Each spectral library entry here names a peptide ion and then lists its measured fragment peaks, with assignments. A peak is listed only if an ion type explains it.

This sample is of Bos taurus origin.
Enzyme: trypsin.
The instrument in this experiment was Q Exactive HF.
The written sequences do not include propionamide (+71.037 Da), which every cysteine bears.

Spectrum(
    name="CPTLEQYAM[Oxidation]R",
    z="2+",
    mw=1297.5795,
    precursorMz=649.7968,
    masses=np.array([102.055, 136.076, 147.058, 175.119, 373.152, 556.253, 562.768, 620.315, 684.313, 749.354, 813.355, 862.437, 926.450, 963.492, 1027.481]),
    heights=np.array([238, 451, 590, 964, 386, 281, 344, 365, 389, 671, 1000, 358, 449, 365, 242]),
    annotation=["immonium E", "immonium Y", "a(1)+", "y(1)+", "b(3)+", "y(4)+", "y(9)++", "y(5)-CH4SO+", "y(5)+", "y(6)-CH4SO+", "y(6)+", "y(7)-CH4SO+", "y(7)+", "y(8)-CH4SO+", "y(8)+"]
)
Probability: 99%

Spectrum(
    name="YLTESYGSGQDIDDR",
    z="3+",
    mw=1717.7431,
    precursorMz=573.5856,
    masses=np.array([136.076, 145.061, 175.120, 186.088, 201.123, 203.102, 213.087, 229.117, 231.097, 249.160, 277.154, 290.145, 318.130, 372.171, 405.172, 518.256, 633.284, 962.416]),
    heights=np.array([1000, 102, 421, 170, 565, 100, 117, 208, 214, 543, 143, 547, 135, 140, 417, 330, 746, 112]),
    annotation=["immonium Y", "GS internal", "y(1)+", "GQ internal", "DI-CO internal", "TE-CO internal", "TE-H2O internal", "DI internal", "TE internal", "a(2)+", "b(2)+", "y(2)+", "TES internal", "y(6)-H2O++", "y(3)+", "y(4)+", "y(5)+", "y(9)+"]
)
Probability: 99%